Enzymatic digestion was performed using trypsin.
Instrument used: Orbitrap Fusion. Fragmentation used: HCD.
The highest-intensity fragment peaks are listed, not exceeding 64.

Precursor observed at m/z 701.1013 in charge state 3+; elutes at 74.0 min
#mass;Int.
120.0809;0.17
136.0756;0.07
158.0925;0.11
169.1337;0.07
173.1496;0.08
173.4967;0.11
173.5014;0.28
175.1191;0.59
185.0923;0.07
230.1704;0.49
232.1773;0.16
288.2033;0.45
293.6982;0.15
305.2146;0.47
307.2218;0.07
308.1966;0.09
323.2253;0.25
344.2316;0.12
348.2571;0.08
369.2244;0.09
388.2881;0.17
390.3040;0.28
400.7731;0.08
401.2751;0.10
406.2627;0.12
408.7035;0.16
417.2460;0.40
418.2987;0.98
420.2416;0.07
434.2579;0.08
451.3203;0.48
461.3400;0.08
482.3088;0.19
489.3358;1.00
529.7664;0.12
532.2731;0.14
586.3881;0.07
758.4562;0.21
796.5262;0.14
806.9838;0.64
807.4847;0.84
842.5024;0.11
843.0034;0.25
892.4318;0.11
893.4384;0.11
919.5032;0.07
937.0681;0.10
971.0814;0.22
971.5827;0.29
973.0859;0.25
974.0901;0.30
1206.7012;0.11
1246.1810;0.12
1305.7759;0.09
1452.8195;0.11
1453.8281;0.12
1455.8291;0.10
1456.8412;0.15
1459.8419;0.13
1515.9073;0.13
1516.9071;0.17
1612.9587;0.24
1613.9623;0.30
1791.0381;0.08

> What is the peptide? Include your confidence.
#1 [+304.2071]-LAPPLVIK[+304.2071]EDEIR [99%]

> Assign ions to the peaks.
y1-NH3 158.0925, y1 175.1191, y2 288.2033, cleaved tag 305.2146, internal PPL 308.1966, a1 390.3040, y3 417.2460, b1 418.2987, a2 461.3400, b2 489.3358, y4 532.2731, b3 586.3881, y10++ 758.4562, b5 796.5262, y11++ 806.9838, y11++ 13C 807.4847, y12++ 842.5024, y7 1206.7012, y8 1305.7759, y10 1515.9073, y10 13C 1516.9071, y11 1612.9587, y11 13C 1613.9623

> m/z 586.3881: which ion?
Peak at m/z 586.3881, assigned b3: the first 3 residues (LAP), charge 1+.

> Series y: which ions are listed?
y1, y2, y3, y4, y7, y8, y10, y11 and y12.